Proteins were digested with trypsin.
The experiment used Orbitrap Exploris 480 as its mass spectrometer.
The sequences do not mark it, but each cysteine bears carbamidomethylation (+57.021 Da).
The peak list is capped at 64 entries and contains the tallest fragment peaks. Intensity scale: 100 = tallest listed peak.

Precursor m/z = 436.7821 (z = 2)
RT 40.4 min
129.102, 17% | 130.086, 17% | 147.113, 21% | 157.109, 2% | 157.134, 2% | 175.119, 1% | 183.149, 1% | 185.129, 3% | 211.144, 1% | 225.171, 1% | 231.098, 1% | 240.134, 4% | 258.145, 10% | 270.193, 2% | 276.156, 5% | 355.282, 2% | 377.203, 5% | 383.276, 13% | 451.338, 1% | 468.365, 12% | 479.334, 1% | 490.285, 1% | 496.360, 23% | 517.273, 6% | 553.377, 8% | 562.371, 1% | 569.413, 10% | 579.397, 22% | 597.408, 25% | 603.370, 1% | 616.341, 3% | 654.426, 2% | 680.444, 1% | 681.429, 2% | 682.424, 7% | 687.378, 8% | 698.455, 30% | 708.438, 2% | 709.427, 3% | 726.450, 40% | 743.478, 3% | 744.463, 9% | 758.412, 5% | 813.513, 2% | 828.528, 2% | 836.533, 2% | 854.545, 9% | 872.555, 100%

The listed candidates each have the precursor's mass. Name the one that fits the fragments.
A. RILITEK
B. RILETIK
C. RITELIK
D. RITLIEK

The answer is A, RILITEK. Counting the matched b and y ions gives 10 for A, 6 for B, 4 for C and 6 for D.

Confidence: near certain, 99%
Peak identities: 872.555 precursor, 726.450 b6, 698.455 a6, 597.408 b5, 496.360 b4, 579.397 b5-H2O, 147.113 y1, 130.086 y1-NH3, 129.102 y1-H2O, 383.276 b3, 468.365 a4, 569.413 a5, 258.145 y2-H2O, 377.203 y3, 276.156 y2, 709.427 b6-NH3, 355.282 a3, 708.438 b6-H2O, 270.193 b2, 603.370 y5, 490.285 y4, 231.098 TE internal, 479.334 b4-NH3
Probable second peptide in the scan: IAAVAEAAR [z=2] - 175.119 y1, 185.129 b2, 517.273 y5, 616.341 y6, 687.378 y7, 758.412 y8